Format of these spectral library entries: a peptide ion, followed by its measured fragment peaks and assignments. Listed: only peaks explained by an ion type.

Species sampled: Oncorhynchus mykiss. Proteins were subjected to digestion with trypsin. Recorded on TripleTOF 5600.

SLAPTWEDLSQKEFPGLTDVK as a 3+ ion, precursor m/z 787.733
201.124 100 b2+
246.182 32 y2+
484.242 21 int PGLTD
729.408 92 y7+
853.432 34 y15++
876.478 65 y8+
988.506 21 y9-NH3+
1005.541 70 y9+
1128.570 16 y20-H2O++
1133.635 16 y10+
1244.649 12 y11-NH3+
1891.942 48 y16+
1992.985 27 y17+
2090.031 70 y18+
Confidence: 0.99

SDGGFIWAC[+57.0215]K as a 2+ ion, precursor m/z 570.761
203.066 21 b2+
260.085 8 b3+
262.118 10 int GGF
299.096 13 b4-H2O+
300.169 6 int IW
307.147 55 y2+
361.152 6 y3-NH3+
378.178 49 y3+
446.169 13 b5-H2O+
564.262 100 y4+
577.263 5 b6+
677.346 70 y5+
745.324 5 b7-H2O+
763.351 6 b7+
824.407 30 y6+
881.440 17 y7+
938.458 76 y8+
1035.467 6 y9-H2O+
1053.476 7 y9+
Confidence: 0.99

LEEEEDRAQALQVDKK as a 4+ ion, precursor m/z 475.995
215.140 80 a2+
243.137 53 b2+
275.210 60 y2+
390.234 41 y3+
471.231 19 int DRAQ
489.296 77 y4+
553.615 79 y14+++
586.265 22 b10++
599.348 36 y5-H2O+
600.338 46 y5-NH3+
617.353 100 y5+
700.875 31 y12++
765.398 41 y13++
801.483 36 y7+
901.389 19 b7+
1100.482 34 b9+
1153.516 19 b10-H2O+
1171.506 24 b10+
1769.855 61 y15-H2O+
1787.867 43 y15+
Confidence: 0.99

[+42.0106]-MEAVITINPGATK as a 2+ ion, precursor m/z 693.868
303.103 74 b2+
374.140 100 b3+
473.208 54 b4+
473.266 65 y5+
587.314 28 y6+
801.444 88 y8+
914.537 76 y9+
1013.579 29 y10+
Confidence: 0.99

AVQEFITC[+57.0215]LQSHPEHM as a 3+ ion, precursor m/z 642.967
227.100 13 int PE
230.111 13 int QE-CO
240.098 20 int QE-H2O
249.125 13 int EF-CO
258.109 33 int QE
262.085 33 int TC[+57.0215]
277.118 26 int EF
287.116 53 y2+
299.173 26 b3+
416.161 33 y3+
428.206 33 b4+
513.209 100 y4+
569.743 33 y9++
620.261 33 y10++
676.819 33 y11++
750.350 26 y12++
848.341 26 y7-NH3+
865.364 20 y7+
870.376 33 y14-NH3++
978.443 90 y8+
1138.483 46 y9+
1239.511 80 y10+
1499.651 7 y12+
1738.762 40 y14-H2O+
Confidence: 0.99